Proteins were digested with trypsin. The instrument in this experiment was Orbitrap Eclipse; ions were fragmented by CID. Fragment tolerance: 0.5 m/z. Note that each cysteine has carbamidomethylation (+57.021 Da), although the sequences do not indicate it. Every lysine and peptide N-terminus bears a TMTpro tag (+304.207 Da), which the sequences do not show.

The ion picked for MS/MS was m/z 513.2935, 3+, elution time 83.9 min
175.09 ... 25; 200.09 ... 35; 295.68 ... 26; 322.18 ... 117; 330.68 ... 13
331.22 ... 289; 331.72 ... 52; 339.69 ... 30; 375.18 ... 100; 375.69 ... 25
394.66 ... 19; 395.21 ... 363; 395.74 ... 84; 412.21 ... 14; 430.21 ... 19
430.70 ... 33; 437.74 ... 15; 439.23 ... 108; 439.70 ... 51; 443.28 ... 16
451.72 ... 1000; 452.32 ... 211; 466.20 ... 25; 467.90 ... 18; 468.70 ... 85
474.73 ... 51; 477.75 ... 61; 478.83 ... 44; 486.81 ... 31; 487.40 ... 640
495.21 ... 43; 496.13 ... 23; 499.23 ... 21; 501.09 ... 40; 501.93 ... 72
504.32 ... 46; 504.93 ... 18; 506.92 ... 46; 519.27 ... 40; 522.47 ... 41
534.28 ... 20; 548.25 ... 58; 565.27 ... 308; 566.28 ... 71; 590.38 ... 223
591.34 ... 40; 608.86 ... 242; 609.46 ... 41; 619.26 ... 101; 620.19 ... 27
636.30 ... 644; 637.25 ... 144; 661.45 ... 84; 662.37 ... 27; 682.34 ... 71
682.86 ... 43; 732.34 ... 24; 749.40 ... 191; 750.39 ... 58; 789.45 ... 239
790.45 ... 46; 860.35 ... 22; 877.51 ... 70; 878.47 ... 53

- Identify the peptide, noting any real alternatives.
  TLAAQLANEFR
Match confidence: 0.99

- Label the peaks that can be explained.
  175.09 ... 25 [y_1]; 200.09 ... 35 [?]; 295.68 ... 26 [?]; 322.18 ... 117 [y_2]; 330.68 ... 13 [?]
331.22 ... 289 [b_4^2]; 331.72 ... 52 [?]; 339.69 ... 30 [?]; 375.18 ... 100 [y_6^2]; 375.69 ... 25 [?]
394.66 ... 19 [?]; 395.21 ... 363 [b_5^2]; 395.74 ... 84 [?]; 412.21 ... 14 [?]; 430.21 ... 19 [?]
430.70 ... 33 [?]; 437.74 ... 15 [?]; 439.23 ... 108 [y_7^2]; 439.70 ... 51 [?]; 443.28 ... 16 [?]
451.72 ... 1000 [b_6^2]; 452.32 ... 211 [?]; 466.20 ... 25 [?]; 467.90 ... 18 [?]; 468.70 ... 85 [?]
474.73 ... 51 [y_8^2]; 477.75 ... 61 [?]; 478.83 ... 44 [?]; 486.81 ... 31 [?]; 487.40 ... 640 [b_7^2]
495.21 ... 43 [?]; 496.13 ... 23 [?]; 499.23 ... 21 [?]; 501.09 ... 40 [?]; 501.93 ... 72 [?]
504.32 ... 46 [?]; 504.93 ... 18 [?]; 506.92 ... 46 [?]; 519.27 ... 40 [b_2]; 522.47 ... 41 [?]
534.28 ... 20 [?]; 548.25 ... 58 [y_4-17]; 565.27 ... 308 [y_4]; 566.28 ... 71 [y_4+i]; 590.38 ... 223 [b_3]
591.34 ... 40 [b_3+i]; 608.86 ... 242 [b_9^2]; 609.46 ... 41 [?]; 619.26 ... 101 [y_5-17]; 620.19 ... 27 [y_5-17+i]
636.30 ... 644 [y_5]; 637.25 ... 144 [y_5+i]; 661.45 ... 84 [b_4]; 662.37 ... 27 [b_4+i]; 682.34 ... 71 [b_10^2]
682.86 ... 43 [?]; 732.34 ... 24 [?]; 749.40 ... 191 [y_6]; 750.39 ... 58 [y_6+i]; 789.45 ... 239 [b_5]
790.45 ... 46 [b_5+i]; 860.35 ... 22 [?]; 877.51 ... 70 [y_7]; 878.47 ... 53 [?]

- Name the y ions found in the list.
  y1, y2, y4, y5, y6, y7 and y8.

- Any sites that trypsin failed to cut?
  None were missed.

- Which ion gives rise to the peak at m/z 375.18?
  The peak at m/z 375.18 is assigned to y_6^2, which represents the last 6 residues (LANEFR), charge 2+.

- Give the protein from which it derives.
  UvrABC system protein B (uvrB, A0ABY3WVB4), residues 77 to 87.